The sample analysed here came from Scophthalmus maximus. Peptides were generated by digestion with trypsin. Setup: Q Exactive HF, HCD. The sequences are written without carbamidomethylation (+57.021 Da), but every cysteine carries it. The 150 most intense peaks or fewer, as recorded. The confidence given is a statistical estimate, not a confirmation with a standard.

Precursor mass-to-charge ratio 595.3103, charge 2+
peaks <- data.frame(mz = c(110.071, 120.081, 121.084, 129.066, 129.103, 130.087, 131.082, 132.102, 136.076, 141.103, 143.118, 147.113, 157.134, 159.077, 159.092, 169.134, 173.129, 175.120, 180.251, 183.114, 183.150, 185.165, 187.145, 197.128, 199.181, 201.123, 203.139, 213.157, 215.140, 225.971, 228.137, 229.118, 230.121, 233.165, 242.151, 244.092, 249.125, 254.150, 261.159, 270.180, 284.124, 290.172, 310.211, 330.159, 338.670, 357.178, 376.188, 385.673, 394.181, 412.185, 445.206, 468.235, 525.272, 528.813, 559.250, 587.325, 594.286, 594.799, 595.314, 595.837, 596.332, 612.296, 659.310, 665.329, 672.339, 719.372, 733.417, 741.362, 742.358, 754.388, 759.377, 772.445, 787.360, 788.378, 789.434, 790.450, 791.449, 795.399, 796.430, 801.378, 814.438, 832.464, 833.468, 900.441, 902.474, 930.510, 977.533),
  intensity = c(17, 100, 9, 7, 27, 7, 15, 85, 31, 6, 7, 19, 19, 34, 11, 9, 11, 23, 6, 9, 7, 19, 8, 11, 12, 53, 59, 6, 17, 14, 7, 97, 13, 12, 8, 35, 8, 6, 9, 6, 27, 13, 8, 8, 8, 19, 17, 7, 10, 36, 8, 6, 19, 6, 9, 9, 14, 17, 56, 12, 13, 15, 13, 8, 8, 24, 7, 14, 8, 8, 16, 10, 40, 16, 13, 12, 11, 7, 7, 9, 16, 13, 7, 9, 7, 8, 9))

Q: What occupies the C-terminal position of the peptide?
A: Leucine or isoleucine (L/I)

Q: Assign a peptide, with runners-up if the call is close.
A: VEFPADQLSAL [firm]

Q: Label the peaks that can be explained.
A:
120.081 → immonium F
121.084 → immonium F iso1
132.102 → y1
201.123 → a2
203.139 → y2
229.118 → b2
230.121 → b2 iso1
284.124 → internal-PAD
290.172 → y3
357.178 → internal-DQL
376.188 → b3
412.185 → internal-PADQ
445.206 → internal-EFPA
595.314 → p(2+)
612.296 → internal-PADQLS
659.310 → b6
787.360 → b7
796.430 → y8-H2O
814.438 → y8
900.441 → b8

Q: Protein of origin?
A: Malate dehydrogenase (F2P81_001675, A0A2U9AZG3), residues 215 to 225.

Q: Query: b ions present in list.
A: b2, b3, b6, b7 and b8.

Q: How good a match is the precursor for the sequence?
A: Error +2.8 ppm vs. calculated m/z 595.3086.

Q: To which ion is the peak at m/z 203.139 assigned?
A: m/z 203.139: y2, the last 2 residues (AL), charge 1+.